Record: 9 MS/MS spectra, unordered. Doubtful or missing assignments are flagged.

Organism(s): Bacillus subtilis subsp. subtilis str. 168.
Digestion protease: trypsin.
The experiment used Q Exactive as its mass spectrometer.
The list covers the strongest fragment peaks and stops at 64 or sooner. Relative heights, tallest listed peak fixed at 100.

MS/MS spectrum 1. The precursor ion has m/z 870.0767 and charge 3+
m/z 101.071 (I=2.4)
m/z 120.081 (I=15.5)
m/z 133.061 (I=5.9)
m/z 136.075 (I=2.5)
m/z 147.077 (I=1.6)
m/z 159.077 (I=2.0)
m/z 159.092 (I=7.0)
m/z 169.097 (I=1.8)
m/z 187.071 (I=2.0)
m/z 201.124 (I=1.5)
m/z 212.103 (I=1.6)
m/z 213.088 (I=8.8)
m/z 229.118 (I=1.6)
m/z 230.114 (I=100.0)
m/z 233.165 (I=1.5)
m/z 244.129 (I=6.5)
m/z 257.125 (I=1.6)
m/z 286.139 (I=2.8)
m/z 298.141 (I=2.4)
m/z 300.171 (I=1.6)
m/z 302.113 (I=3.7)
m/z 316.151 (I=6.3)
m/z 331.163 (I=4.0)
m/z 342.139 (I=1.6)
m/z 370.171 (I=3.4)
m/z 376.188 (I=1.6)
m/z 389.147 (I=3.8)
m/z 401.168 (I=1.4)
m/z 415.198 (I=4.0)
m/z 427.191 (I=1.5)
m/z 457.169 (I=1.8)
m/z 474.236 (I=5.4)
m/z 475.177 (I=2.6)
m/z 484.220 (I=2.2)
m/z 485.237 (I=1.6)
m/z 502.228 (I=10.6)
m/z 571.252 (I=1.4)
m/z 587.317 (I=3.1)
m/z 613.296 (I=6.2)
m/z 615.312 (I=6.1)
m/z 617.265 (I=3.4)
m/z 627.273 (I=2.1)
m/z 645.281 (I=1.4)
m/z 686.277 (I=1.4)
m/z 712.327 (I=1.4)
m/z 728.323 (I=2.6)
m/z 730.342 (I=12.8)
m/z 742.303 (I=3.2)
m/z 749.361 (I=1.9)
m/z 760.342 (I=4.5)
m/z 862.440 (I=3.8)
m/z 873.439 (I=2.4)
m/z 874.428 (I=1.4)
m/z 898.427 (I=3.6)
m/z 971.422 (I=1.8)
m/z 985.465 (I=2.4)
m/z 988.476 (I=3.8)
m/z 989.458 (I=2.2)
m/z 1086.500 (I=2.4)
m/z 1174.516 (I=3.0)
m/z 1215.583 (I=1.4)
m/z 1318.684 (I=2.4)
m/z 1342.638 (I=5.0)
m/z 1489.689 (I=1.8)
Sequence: DAVDTSFTYNQQEFVIVDTAGMR as its M+1 isotope, about even, 55%; else anything else, about even, 45%
Observed mass: 2607.208 Da (M+1 peak)
Matched peaks: [(749.36, "y7+"), (862.44, "y8+"), (187.07, "b2+"), (286.14, "b3+"), (401.17, "b4+"), (159.08, "a2+"), (101.07, "Imm-Q"), (120.08, "Imm-F"), (136.08, "Imm-Y")]

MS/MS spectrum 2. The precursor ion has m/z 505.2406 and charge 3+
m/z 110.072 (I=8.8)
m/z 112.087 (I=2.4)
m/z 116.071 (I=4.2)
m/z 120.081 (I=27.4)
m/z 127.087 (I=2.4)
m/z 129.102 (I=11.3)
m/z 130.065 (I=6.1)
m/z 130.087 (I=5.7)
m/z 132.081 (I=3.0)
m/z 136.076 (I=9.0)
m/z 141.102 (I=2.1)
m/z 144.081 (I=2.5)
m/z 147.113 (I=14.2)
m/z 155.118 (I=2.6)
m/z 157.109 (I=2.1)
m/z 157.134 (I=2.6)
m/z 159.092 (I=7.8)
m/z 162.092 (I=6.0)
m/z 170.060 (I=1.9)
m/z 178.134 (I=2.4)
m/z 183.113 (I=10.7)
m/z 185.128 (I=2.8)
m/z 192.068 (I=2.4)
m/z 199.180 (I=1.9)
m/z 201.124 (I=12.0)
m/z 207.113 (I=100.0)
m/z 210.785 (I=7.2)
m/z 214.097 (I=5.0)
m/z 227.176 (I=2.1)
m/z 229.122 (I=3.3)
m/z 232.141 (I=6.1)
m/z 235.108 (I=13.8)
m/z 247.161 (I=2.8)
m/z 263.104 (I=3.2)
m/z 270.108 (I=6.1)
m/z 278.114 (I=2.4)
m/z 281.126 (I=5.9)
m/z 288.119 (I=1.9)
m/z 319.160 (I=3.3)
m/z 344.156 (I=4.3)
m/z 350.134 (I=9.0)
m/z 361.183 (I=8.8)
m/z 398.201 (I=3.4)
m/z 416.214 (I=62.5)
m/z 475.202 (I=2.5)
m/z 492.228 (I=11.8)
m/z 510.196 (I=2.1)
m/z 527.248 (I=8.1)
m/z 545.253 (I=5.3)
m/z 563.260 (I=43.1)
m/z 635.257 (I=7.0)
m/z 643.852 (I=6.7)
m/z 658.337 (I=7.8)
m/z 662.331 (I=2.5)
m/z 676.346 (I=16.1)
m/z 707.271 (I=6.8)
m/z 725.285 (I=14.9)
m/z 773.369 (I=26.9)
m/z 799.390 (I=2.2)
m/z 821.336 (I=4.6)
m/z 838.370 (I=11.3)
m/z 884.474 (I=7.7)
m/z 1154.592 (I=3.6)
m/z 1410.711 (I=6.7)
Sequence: E[+14.0157]HNDTNILAMGER, highly likely, 85%; else anything else, less likely, 15%
Theoretical neutral mass: 1512.6991 Da; Intensity explained: 27%; Cleavages seen: 7 of 12; Protein match: Putative sugar phosphate isomerase YwlF (ywlF, P39156); Position in protein: 98-110; Observed mass: 1512.700 Da
Matched peaks: [(361.18, "y3+"), (492.23, "y4+"), (563.26, "y5+"), (676.35, "y6+"), (281.13, "b2+"), (510.20, "b4+"), (725.29, "b6+"), (838.37, "b7+"), (157.11, "y1-H2O+"), (344.16, "y3-NH3+"), (475.20, "y4-NH3+"), (545.25, "y5-H2O+"), (658.34, "y6-H2O+"), (707.27, "b6-H2O+"), (821.34, "b7-NH3+"), (116.07, "a1+"), (110.07, "Imm-H"), (112.09, "Imm-R-NH3")]

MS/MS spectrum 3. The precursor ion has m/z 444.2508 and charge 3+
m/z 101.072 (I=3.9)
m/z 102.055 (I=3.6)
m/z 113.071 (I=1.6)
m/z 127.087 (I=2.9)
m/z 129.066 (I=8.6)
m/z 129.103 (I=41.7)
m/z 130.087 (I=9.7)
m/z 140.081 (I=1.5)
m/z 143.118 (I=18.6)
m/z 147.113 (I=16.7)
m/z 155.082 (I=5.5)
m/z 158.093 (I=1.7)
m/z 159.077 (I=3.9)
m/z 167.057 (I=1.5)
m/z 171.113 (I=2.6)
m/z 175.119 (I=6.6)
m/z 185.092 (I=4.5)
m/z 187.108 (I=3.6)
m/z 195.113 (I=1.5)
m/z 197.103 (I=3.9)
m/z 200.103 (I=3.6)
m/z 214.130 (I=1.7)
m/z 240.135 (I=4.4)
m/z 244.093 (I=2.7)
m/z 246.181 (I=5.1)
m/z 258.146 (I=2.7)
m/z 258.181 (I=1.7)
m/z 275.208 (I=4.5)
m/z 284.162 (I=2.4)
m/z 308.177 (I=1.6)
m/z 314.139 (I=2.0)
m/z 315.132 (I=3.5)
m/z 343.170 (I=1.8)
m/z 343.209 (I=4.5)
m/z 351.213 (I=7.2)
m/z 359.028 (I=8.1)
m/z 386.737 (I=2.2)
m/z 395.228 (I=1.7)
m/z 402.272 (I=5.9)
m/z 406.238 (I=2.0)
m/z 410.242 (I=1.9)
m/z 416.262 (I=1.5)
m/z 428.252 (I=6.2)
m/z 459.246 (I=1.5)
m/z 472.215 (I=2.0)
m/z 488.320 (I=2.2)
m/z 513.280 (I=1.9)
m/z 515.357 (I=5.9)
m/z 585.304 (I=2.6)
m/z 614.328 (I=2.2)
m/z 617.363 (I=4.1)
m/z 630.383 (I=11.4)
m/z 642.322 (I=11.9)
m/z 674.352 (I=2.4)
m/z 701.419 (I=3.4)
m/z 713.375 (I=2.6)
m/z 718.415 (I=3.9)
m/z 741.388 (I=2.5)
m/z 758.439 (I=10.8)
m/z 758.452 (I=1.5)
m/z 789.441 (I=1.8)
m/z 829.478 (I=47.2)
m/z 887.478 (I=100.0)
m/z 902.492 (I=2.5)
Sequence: GLKEPSTENVKK as its M+1 isotope, almost certain, 99%
Theoretical neutral mass: 1328.7300 Da; Intensity explained: 27%; Cleavages seen: 7 of 11; Protein match: Putative ATP-dependent helicase YeeB (yeeB, O34469); Position in protein: 443-454; Observed mass: 1329.731 Da (M+1 peak)
Matched peaks: [(147.11, "y1+"), (275.21, "y2+"), (488.32, "y4+"), (617.36, "y5+"), (718.42, "y6+"), (902.49, "y8+"), (171.11, "b2+"), (428.25, "b4+"), (713.38, "b7+"), (129.10, "y1-H2O+"), (130.09, "y1-NH3+"), (258.18, "y2-NH3+"), (410.24, "b4-H2O+"), (143.12, "a2+"), (102.06, "Imm-E")]

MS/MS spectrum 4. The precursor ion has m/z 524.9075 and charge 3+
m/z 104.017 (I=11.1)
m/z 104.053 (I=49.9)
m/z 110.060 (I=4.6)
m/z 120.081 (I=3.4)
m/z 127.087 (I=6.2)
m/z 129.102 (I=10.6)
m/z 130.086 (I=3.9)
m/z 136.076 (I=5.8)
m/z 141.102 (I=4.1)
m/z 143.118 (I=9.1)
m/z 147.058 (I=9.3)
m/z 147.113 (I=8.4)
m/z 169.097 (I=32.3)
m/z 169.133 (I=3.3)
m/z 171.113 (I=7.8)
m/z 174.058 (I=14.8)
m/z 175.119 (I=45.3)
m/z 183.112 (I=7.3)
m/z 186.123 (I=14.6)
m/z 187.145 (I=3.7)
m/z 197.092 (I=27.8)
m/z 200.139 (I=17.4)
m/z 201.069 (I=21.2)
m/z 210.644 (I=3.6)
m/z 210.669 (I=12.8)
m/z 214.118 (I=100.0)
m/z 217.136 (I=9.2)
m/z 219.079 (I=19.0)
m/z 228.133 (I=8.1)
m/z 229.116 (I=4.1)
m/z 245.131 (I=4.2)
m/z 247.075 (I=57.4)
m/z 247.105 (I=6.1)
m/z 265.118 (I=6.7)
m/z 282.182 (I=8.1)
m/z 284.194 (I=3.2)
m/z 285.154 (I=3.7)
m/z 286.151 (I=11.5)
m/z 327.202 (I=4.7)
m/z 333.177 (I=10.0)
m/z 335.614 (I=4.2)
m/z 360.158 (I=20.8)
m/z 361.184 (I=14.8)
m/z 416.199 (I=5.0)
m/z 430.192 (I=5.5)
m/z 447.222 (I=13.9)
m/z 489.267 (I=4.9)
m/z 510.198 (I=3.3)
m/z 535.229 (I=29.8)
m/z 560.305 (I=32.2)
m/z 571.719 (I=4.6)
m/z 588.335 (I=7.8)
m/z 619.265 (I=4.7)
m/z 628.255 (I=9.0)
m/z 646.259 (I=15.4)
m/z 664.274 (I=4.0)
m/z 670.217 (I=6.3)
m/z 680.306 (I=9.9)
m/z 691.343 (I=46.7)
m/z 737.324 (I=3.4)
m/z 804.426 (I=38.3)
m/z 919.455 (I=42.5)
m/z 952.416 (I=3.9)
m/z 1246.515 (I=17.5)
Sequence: VNITLAC[+71.0371]TEC[+71.0371]GER + a sodium ion in place of a proton (+21.982 Da) (site open), about even, 40%; else anything else, about even, 60%
Observed mass: 1571.701 Da
Matched peaks: [(175.12, "y1+"), (361.18, "y3+"), (535.23, "y4+"), (1246.52, "y10+"), (680.31, "y11++"), (737.32, "y12++"), (214.12, "b2+"), (327.20, "b3+"), (286.15, "y2-H2O+"), (197.09, "b2-NH3+"), (186.12, "a2+")]

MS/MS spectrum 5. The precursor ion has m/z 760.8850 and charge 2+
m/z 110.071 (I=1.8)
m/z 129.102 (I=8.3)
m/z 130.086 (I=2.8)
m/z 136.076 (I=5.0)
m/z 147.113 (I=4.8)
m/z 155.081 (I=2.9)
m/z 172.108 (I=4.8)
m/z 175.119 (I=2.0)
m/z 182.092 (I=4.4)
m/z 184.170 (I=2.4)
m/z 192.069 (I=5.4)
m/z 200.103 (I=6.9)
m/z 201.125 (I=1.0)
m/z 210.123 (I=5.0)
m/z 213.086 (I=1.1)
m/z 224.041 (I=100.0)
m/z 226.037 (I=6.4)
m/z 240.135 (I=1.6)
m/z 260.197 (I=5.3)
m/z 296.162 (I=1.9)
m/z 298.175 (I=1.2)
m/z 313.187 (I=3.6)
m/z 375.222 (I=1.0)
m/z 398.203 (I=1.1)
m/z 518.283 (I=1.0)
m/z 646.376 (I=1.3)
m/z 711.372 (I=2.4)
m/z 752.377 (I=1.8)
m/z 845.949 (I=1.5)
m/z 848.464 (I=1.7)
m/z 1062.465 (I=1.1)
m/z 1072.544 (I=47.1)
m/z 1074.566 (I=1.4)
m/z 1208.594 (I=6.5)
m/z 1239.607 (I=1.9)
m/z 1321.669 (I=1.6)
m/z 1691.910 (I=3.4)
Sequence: QAIGSTDAMKE[+14.0157]DLK, highly likely, 85%; else anything else, less likely, 15%
Theoretical neutral mass: 1519.7552 Da; Intensity explained: 23%; Cleavages seen: 8 of 13; Protein match: Trigger factor (tig, P80698); Position in protein: 399-412; Observed mass: 1519.755 Da
Matched peaks: [(147.11, "y1+"), (260.20, "y2+"), (375.22, "y3+"), (518.28, "y4+"), (646.38, "y5+"), (848.46, "y7+"), (1208.59, "y11+"), (1321.67, "y12+"), (200.10, "b2+"), (313.19, "b3+"), (129.10, "y1-H2O+"), (130.09, "y1-NH3+"), (182.09, "b2-H2O+"), (296.16, "b3-NH3+"), (172.11, "a2+"), (752.38, "prec-NH3++")]

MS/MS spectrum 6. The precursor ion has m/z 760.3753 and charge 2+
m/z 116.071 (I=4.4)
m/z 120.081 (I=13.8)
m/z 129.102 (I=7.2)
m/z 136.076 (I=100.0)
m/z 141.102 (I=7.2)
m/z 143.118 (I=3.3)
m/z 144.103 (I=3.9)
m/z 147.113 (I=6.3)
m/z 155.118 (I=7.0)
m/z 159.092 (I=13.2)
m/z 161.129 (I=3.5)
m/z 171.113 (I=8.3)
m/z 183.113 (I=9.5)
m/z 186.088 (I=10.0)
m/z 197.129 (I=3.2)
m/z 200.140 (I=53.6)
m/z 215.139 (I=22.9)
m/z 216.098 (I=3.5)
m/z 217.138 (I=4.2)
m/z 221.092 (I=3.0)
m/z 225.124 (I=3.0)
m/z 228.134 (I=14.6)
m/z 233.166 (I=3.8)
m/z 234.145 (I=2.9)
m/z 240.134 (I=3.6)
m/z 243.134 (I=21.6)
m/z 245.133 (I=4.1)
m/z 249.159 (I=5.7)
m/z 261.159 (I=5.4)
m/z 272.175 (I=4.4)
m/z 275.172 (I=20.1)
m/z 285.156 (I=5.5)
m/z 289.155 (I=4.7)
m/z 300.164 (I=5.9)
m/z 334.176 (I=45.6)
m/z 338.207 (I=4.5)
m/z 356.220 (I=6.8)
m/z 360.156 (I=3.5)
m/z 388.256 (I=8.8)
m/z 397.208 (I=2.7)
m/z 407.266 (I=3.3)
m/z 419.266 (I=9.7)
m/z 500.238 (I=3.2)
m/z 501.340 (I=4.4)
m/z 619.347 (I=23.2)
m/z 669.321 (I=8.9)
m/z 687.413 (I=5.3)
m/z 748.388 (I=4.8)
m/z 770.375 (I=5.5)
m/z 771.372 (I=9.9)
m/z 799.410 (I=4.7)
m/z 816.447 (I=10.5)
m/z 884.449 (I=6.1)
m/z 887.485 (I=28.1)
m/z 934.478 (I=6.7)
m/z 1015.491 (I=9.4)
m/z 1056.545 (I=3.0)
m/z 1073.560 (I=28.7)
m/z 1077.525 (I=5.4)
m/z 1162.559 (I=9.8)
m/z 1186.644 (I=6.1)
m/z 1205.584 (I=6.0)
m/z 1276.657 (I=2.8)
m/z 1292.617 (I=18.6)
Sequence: NISGAE[+14.0157]WEPDFLK, more likely than not, 75%; else anything else, less likely, 25%
Observed mass: 1518.736 Da
Matched peaks: [(147.11, "y1+"), (407.27, "y3+"), (619.35, "y5+"), (748.39, "y6+"), (1077.53, "y8+"), (1205.58, "y10+"), (1292.62, "y11+"), (228.13, "b2+"), (129.10, "y1-H2O+"), (200.14, "a2+"), (216.10, "int. SGA"), (360.16, "int. PDF"), (120.08, "Imm-F"), (159.09, "Imm-W")]

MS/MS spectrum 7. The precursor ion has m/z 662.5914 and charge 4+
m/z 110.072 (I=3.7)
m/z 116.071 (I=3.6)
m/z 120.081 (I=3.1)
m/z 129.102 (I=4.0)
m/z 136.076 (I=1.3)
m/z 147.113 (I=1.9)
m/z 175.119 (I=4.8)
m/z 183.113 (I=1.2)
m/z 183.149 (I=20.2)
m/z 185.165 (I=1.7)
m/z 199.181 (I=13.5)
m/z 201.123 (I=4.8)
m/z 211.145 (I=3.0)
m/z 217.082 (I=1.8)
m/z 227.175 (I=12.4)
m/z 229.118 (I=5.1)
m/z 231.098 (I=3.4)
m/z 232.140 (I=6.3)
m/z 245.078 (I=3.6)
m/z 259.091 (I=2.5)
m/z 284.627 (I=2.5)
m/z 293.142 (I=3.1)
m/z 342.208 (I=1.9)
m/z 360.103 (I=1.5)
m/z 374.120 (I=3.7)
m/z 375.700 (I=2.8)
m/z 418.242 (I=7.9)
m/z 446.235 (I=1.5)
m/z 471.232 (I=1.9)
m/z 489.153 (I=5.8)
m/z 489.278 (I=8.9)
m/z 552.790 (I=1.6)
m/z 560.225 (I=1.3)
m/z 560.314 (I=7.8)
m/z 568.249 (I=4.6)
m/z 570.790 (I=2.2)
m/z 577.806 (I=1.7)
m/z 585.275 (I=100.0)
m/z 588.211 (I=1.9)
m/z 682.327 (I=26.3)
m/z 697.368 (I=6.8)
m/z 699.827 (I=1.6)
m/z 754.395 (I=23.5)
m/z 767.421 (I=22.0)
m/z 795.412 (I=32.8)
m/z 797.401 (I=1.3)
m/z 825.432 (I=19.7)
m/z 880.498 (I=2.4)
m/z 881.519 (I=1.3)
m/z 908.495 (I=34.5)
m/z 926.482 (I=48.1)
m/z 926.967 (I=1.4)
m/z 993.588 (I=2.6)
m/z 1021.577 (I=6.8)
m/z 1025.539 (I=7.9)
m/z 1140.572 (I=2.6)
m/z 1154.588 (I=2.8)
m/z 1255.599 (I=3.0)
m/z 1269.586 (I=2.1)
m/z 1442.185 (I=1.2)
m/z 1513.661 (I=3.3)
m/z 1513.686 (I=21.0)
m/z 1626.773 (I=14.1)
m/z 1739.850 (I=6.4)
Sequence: ARGDANPILLIDE[+14.0157]DDVTAGHAASVGR, more likely than not, 75%; else ARGDANPILLID[+14.0157]EDDVTAGHAASVGR, less likely, 10%; else ARGDANPILLIDED[+14.0157]DVTAGHAASVGR, less likely, 5%; else anything else, less likely, 10%
Localization is not certain.
Protein match: Iron-sulfur cluster assembly protein SufD (sufD, O32165); Position in protein: 359-384; Observed mass: 2646.336 Da
Matched peaks (top candidate): [(175.12, "y1+"), (232.14, "y2+"), (418.24, "y4+"), (489.28, "y5+"), (560.31, "y6+"), (697.37, "y7+"), (754.40, "y8+"), (825.43, "y9+"), (926.48, "y10+"), (1025.54, "y11+"), (1140.57, "y12+"), (570.79, "y12++"), (1255.60, "y13+"), (699.83, "y14++"), (1513.69, "y15+"), (1626.77, "y16+"), (1739.85, "y17+"), (926.97, "y18++"), (471.23, "b5+"), (585.28, "b6+"), (293.14, "b6++"), (682.33, "b7+"), (795.41, "b8+"), (908.50, "b9+"), (1021.58, "b10+"), (568.25, "b6-NH3+"), (284.63, "b6-NH3++"), (446.24, "b9-NH3++"), (880.50, "a9+"), (993.59, "a10+"), (183.11, "int. VT-H2O"), (183.15, "int. PI-CO"), (199.18, "int. IL-CO"), (201.12, "int. VT"), (211.15, "int. PI"), (227.18, "int. IL"), (229.12, "int. ID"), (231.10, "int. DE[+14.0157]-CO"), (259.09, "int. DE[+14.0157]"), (374.12, "int. DE[+14.0157]D"), (110.07, "Imm-H")]

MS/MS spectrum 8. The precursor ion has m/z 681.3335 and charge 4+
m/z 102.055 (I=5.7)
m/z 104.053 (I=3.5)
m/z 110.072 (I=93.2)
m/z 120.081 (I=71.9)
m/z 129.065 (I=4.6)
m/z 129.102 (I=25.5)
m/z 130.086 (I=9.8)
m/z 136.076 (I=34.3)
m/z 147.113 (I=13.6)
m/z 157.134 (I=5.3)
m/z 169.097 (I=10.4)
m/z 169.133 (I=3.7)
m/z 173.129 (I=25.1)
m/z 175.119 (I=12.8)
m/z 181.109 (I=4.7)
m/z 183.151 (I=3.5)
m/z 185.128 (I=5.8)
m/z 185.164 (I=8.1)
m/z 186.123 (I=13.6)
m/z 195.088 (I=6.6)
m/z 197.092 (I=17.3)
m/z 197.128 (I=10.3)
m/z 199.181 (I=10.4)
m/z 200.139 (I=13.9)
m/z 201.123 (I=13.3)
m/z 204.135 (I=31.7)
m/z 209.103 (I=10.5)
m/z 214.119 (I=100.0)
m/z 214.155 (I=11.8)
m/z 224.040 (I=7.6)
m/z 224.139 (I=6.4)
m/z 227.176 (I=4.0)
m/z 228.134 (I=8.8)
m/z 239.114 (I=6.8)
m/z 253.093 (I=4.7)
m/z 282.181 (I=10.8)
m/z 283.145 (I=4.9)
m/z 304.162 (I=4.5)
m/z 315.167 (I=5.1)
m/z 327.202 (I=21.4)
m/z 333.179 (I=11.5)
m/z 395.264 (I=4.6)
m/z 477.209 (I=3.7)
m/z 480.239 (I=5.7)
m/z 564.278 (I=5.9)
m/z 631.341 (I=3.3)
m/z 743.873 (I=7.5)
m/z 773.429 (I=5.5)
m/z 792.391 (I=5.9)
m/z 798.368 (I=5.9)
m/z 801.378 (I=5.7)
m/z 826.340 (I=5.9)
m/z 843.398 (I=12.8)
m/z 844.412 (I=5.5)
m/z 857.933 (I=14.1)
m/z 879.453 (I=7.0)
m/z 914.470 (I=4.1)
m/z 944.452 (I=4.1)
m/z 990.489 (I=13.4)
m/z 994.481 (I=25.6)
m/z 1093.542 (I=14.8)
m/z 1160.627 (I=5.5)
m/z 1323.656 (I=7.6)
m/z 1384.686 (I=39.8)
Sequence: QLHDEGYVFTHAPVHFYSIFEGK as its M+1 isotope, highly likely, 90%
Theoretical neutral mass: 2720.3023 Da; Intensity explained: 42%; Cleavages seen: 7 of 22; Protein match: Uncharacterized protein YwfO (ywfO, P39651); Position in protein: 254-276; Observed mass: 2721.305 Da (M+1 peak)
Matched peaks: [(147.11, "y1+"), (204.14, "y2+"), (333.18, "y3+"), (480.24, "y4+"), (990.49, "y8+"), (564.28, "y9++"), (1323.66, "y11+"), (129.10, "y1-H2O+"), (130.09, "y1-NH3+"), (186.12, "y2-H2O+"), (315.17, "y3-H2O+"), (224.14, "b2-H2O+"), (477.21, "b4-NH3+"), (826.34, "b7-NH3+"), (214.16, "a2+"), (102.06, "Imm-E"), (110.07, "Imm-H"), (120.08, "Imm-F"), (136.08, "Imm-Y")]

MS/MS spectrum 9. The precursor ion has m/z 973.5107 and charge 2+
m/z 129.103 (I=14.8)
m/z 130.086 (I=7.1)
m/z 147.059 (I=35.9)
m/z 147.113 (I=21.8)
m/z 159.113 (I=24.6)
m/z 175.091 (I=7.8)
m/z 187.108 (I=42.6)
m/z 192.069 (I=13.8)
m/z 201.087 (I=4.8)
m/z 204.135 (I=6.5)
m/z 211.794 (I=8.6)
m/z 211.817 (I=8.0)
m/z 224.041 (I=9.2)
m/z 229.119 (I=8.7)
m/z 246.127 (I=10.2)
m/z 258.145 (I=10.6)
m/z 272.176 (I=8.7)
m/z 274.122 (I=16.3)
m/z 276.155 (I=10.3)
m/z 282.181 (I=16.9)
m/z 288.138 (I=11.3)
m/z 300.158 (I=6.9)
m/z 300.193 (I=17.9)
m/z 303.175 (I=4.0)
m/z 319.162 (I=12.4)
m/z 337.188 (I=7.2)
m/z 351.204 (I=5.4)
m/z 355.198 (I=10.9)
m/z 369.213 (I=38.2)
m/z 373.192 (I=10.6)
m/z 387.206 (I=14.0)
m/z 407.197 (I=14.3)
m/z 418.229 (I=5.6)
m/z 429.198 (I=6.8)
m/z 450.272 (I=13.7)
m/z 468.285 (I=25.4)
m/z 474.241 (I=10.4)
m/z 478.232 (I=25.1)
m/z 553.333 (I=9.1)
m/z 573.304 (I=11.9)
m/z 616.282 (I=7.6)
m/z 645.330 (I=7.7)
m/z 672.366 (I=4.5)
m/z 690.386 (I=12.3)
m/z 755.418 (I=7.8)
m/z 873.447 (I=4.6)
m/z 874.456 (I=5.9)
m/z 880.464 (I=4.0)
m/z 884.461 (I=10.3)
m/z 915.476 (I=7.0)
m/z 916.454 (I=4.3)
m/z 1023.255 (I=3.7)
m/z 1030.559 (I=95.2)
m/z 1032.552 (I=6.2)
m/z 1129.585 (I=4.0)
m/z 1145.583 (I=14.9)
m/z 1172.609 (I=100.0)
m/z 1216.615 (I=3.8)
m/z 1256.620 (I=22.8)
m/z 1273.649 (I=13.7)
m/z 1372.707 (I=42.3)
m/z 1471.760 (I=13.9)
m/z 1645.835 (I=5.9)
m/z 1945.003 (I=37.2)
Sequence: SVIC[+71.0371]VVQDPKDVIAMEK as its M+1 isotope, highly likely, 90%
Protein match: Recombination protein RecR (recR, P24277); Position in protein: 80-96; Observed mass: 1945.007 Da (M+1 peak)
Matched peaks: [(147.11, "y1+"), (276.16, "y2+"), (407.20, "y3+"), (478.23, "y4+"), (690.39, "y6+"), (1030.56, "y9+"), (1145.58, "y10+"), (1273.65, "y11+"), (1372.71, "y12+"), (1471.76, "y13+"), (1645.84, "y14+"), (187.11, "b2+"), (300.19, "b3+"), (474.24, "b4+"), (573.30, "b5+"), (672.37, "b6+"), (915.48, "b8+"), (129.10, "y1-H2O+"), (130.09, "y1-NH3+"), (258.15, "y2-H2O+"), (1256.62, "y11-NH3+"), (282.18, "b3-H2O+"), (159.11, "a2+"), (1945.00, "prec+"), (246.13, "int. C[+71.0371]V-CO"), (274.12, "int. C[+71.0371]V"), (288.14, "int. IC[+71.0371]"), (373.19, "int. C[+71.0371]VV"), (387.21, "int. VIC[+71.0371]"), (553.33, "int. PKDVI")]